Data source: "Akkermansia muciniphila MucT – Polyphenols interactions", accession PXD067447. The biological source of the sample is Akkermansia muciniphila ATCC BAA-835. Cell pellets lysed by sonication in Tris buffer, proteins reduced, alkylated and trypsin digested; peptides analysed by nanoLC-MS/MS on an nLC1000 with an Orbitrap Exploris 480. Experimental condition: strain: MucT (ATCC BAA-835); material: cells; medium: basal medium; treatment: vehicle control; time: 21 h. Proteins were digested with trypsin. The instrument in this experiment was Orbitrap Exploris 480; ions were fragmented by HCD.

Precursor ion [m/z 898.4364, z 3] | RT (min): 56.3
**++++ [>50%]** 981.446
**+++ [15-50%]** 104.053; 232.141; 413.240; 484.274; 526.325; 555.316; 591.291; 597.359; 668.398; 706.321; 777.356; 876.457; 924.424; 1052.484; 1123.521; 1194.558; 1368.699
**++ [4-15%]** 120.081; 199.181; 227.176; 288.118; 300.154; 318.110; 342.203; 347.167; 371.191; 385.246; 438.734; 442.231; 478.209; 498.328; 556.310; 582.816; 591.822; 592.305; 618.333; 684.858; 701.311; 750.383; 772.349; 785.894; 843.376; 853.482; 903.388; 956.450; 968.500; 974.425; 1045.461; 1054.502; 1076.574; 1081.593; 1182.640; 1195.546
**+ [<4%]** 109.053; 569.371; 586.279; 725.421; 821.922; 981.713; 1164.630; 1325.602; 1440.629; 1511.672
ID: ILDALAAGQDLTADMAAAGFADIMDGR
Probability correct: 99%
Close rivals: none found
Monoisotopic mass: 2692.2837 Da | Precursor mass error: +1.4 ppm | Matched intensity: 74% | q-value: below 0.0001 | Protein's organism: Akkermansia muciniphila | Observed mass: 2692.287 Da | Residues whose order the peaks leave open: G26-R27
Marked peaks:
104.053 → immonium M
120.081 → immonium F
199.181 → a2
227.176 → b2
232.141 → y2
288.118 → int. TAD
300.154 → int. LDA
318.110 → int. ADM
342.203 → b3
347.167 → y3
371.191 → int. DALA
385.246 → a4
413.240 → b4
478.209 → y4
498.328 → a5
526.325 → b5
591.291 → y5
597.359 → b6
668.398 → b7
706.321 → y6
725.421 → b8
777.356 → y7
853.482 → b9
924.424 → y8
968.500 → b10
981.446 → y9
1052.484 → y10
1081.593 → b11
1123.521 → y11
1164.630 → b12-H2O
1182.640 → b12
1194.558 → y12
1325.602 → y13
1368.699 → b14
1440.629 → y14
1511.672 → y15